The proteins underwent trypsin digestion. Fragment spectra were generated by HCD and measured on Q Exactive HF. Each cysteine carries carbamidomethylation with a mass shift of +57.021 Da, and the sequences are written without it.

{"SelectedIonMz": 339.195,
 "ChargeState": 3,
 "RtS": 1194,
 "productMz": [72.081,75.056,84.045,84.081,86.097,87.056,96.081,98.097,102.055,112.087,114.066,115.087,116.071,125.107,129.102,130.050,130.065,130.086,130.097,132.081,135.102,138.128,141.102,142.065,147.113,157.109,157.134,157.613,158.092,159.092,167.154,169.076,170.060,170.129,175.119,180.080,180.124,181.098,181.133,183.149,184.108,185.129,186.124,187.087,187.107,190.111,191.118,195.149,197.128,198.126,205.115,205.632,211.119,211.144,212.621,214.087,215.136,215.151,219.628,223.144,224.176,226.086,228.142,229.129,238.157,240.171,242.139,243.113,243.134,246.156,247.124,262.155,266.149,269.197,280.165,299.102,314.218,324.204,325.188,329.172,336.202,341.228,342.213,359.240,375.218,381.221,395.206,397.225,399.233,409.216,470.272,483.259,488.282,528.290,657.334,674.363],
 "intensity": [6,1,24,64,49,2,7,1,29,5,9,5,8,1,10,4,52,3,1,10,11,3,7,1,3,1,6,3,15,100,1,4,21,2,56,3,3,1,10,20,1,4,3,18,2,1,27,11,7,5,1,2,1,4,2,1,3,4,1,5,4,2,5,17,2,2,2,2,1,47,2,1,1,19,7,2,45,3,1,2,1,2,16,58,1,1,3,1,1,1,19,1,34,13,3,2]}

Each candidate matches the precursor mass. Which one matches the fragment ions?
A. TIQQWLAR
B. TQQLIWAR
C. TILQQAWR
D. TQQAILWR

TIQQWLAR, candidate A. Compare the matched b and y ions: 6 for A, 2 for B, 2 for C and 1 for D.

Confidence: highly likely, 90%
What each peak is: 175.119 = y1+, 246.156 = y2+, 359.240 = y3+, 180.124 = y3++, 215.136 = b2+, 657.334 = b5+, 157.109 = y1-H2O+, 158.092 = y1-NH3+, 229.129 = y2-NH3+, 341.228 = y3-H2O+, 342.213 = y3-NH3+, 528.290 = y4-NH3+, 197.128 = b2-H2O+, 325.188 = b3-H2O+, 84.045 = immonium Q-NH3, 86.097 = immonium L/I, 112.087 = immonium R-NH3, 159.092 = immonium W